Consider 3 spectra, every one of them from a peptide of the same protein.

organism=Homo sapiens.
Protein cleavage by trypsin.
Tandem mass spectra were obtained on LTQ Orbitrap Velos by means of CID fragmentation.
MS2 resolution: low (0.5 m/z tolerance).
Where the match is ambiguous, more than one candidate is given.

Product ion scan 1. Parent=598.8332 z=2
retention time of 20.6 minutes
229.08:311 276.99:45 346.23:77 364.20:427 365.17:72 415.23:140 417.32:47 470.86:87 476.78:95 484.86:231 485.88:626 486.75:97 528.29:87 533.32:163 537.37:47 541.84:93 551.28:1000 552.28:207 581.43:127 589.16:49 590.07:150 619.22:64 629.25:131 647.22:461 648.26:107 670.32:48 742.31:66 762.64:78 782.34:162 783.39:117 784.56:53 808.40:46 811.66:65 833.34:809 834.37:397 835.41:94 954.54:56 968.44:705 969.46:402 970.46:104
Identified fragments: y2 229.08; b3-H2O 346.23; b3 364.20; b3 M+1 365.17; y3 415.23; y7²⁺ 417.32; y8-H2O²⁺ 476.78; b8²⁺ 484.86; y8²⁺ 485.88; b9²⁺ or y9-H2O²⁺ 533.32; y4 552.28; p-H2O²⁺ 590.07; b7 782.34; y7 833.34; y7 M+1 834.37; b8 968.44; b8 M+1 969.46; y8 970.46
Ranking:
1) LLHPPSHWPL: 0.99

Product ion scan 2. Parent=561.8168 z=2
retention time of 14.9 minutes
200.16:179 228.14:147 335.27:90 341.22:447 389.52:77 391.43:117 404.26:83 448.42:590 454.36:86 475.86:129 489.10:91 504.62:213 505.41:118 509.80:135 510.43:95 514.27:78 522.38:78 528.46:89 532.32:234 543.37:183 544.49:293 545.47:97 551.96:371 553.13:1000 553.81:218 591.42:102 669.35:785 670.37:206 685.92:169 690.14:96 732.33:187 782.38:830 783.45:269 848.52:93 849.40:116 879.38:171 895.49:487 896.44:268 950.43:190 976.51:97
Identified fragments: a2 or y2-H2O 200.16; b2 228.14; y6²⁺ 335.27; b3 341.22; y4 404.26; y8²⁺ 448.42; b4 454.36; y5-H2O 514.27; y5 532.32; p-H2O²⁺ 553.13; b5 591.42; y6 669.35; y6 M+1 670.37; y7 782.38; y7 M+1 783.45; b7 848.52; y8 895.49; y8 M+1 896.44; b9 976.51
Ranking:
1) NLLLHQEGAK: 0.99

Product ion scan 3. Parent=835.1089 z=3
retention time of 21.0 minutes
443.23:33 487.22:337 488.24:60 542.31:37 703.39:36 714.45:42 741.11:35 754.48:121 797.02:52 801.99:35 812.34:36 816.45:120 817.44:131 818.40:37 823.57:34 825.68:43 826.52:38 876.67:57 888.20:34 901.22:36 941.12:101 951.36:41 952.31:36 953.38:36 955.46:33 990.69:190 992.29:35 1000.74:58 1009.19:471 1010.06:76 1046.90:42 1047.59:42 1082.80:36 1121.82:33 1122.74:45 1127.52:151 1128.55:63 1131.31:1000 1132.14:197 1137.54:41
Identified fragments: y4 487.22; y4 M+1 488.24; y6 703.39; y22³⁺ 754.48; y15²⁺ 812.34; y7 816.45; b8 823.57; y17²⁺ 876.67; b18²⁺ 901.22; y18²⁺ 941.12; y19²⁺ 990.69; b20²⁺ 1009.19; y21²⁺ 1082.80; y22²⁺ 1131.31
Ranking:
1) NKPAIVEAGGMQALGLHLTDPSQR: 0.99

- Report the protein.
  Catenin beta-1 (CTNNB1, P35222).

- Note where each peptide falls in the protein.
  NLLLHQEGAK (261-270), NKPAIVEAGGMQALGLHLTDPSQR (353-376), LLHPPSHWPL (497-506).

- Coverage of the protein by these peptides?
  Of the 781 residues in the protein, the peptides cover 44, or 6%.